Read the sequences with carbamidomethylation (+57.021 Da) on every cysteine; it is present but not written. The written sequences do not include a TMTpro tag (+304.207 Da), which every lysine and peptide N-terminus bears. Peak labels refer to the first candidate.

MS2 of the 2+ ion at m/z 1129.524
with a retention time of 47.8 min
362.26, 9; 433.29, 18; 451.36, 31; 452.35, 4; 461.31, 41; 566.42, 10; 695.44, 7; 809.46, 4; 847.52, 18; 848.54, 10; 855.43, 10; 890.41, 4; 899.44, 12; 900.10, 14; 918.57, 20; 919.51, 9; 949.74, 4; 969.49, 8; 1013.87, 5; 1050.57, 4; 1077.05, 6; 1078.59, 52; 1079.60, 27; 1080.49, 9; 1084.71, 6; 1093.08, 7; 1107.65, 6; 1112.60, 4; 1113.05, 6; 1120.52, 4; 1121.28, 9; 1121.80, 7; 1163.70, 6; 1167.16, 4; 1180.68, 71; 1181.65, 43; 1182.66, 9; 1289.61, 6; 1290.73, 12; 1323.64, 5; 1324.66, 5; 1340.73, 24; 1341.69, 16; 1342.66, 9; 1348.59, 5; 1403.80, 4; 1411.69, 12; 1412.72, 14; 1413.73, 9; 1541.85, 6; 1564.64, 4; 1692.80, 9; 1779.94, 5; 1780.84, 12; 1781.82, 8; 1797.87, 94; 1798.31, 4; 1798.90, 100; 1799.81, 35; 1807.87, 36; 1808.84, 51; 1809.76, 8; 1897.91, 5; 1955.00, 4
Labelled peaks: y1 +K (451.36), y2 +D (566.42), y3 +E (695.44), y4 +C (855.43), y5 +N (969.49), y7 +PN (1180.68), y8 +C (1340.73), y9 +A (1411.69), y12 +PCE (1797.87), y12++ (899.44), b1 +G (362.26), b2 +V (461.31), b5 +PCE (847.52), b6 +A (918.57), b7 +C (1078.59), b9 +PN (1289.61), b10 +N (1403.80), b12 +CE (1692.80), b13 +D (1807.87), y7-NH3 (1163.70), y8-NH3 (1323.64), y12-NH3 (1780.84), a7 (1050.57), a2 or y1-H2O (433.29), precursor-H2O++ (1120.52), y1 13C (452.35), b5 13C (848.54), b6 13C (919.51), b7 13C (1079.60), y7 13C (1181.65), y8-NH3 13C (1324.66), y8 13C (1341.69), y12-NH3 13C (1781.82)
Top candidate: GVPCEACPNNCEDK
How sure: confident, 99%
Monoisotopic mass: 2257.0423 Da
Matched intensity: 63%
Bonds covered: 10 of 13
Protein: Cysteine-rich secretory protein 1 (CRISP1, Q9XSD3)
Residues: 192-205
Taxon: Macaca mulatta
Measured neutral mass: 2257.033 Da
Order taken from the database: P3-E5, P8-N9

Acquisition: Organism of origin: Macaca mulatta. Recorded for this sample: run type: fraction series; material: seminal fluid; mixed conditions: pre-THC, moderate THC, heavy THC and post-discontinuation samples plus pooled reference. Proteolysis was carried out with trypsin. Instrument: Orbitrap Fusion. Low-resolution MS/MS; allow 0.5 m/z on fragment masses.